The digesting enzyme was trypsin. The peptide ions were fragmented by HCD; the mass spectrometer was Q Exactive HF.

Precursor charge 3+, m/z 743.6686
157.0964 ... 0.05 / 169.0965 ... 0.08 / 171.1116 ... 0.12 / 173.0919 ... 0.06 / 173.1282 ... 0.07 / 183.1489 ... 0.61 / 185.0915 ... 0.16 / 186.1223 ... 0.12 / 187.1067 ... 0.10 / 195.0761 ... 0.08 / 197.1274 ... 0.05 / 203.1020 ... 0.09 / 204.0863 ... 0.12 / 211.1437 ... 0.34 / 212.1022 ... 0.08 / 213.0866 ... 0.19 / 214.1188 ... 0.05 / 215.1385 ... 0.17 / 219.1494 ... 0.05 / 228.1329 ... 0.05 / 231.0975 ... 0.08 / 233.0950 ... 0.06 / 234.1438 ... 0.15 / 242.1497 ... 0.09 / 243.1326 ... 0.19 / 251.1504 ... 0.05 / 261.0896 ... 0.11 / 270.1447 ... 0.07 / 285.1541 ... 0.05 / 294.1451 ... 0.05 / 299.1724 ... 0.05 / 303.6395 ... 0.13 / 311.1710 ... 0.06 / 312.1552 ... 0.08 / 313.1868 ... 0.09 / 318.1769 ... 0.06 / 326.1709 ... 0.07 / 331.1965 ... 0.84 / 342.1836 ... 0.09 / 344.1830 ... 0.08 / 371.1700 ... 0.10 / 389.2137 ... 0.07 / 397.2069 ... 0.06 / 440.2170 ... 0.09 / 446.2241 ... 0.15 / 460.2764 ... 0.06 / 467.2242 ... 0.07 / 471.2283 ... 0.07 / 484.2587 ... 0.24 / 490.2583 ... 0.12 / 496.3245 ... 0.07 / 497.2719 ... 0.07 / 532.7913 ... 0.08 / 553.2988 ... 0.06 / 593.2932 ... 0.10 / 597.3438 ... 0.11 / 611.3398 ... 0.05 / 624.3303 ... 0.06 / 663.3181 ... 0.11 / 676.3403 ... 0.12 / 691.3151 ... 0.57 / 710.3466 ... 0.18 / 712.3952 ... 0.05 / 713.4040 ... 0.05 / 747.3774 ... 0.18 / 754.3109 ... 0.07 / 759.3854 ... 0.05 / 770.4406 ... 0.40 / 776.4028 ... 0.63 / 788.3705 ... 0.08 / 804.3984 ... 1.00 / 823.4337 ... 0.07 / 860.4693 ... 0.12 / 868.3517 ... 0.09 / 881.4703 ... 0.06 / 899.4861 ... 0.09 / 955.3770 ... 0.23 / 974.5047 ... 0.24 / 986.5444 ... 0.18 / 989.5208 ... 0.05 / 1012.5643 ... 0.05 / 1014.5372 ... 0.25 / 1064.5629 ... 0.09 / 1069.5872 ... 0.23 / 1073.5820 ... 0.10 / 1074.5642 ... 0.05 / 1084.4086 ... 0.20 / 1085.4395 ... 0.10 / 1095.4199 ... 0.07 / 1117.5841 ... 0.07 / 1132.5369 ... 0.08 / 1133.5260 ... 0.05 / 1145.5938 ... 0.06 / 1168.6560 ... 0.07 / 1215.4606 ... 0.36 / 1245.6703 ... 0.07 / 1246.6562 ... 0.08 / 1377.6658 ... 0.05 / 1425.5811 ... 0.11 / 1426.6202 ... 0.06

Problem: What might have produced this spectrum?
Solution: YREANGLPIMESN[Deamidated]C[Carbamidomethyl]FDPSK
Assignment confidence: firm, 98%

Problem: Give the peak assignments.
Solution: y(3)-H2O^2+ at 157.10 | y(2) at 234.14 | internal NGL at 285.15 | y(3)-H2O at 313.19 | y(3) at 331.20 | internal PIM at 342.18 | y(4) at 446.22 | internal REAN at 471.23 | y(5) at 593.29 | a(6) at 663.32 | b(6) at 691.32 | a(7) at 776.40 | b(7) at 804.40 | y(7) at 868.35 | y(8) at 955.38 | a(9) at 986.54 | b(9) at 1014.54 | y(9) at 1084.41 | y(10) at 1215.46 | y(12) at 1425.58

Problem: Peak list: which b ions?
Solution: b6, b7 and b9.

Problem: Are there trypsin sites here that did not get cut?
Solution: 1 missed: after R2.